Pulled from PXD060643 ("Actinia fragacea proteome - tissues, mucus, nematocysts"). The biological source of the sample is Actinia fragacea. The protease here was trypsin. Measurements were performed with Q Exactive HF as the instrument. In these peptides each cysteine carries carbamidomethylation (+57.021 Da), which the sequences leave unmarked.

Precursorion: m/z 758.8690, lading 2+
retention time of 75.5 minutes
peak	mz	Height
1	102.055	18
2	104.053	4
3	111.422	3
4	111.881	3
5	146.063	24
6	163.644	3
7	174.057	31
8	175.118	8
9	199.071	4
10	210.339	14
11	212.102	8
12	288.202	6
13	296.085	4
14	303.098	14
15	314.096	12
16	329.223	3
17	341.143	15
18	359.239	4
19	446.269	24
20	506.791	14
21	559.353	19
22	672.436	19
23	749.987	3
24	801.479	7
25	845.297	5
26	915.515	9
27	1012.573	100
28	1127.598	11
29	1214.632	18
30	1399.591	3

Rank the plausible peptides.
[+42.0106]-MESDPNELLSALR, probability 99%

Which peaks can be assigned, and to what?
175.118 (y1); 288.202 (y2); 359.239 (y3); 446.269 (y4); 559.353 (y5); 672.436 (y6); 801.479 (y7); 915.515 (y8); 1012.573 (y9); 506.791 (y9^2+); 1127.598 (y10); 1214.632 (y11); 174.057 (b1); 303.098 (b2); 845.297 (b7); 146.063 (a1); 212.102 (int PN); 341.143 (int PNE); 102.055 (imm(E)); 104.053 (imm(M))

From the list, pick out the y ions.
y1, y2, y3, y4, y5, y6, y7, y8, y9, y10 and y11.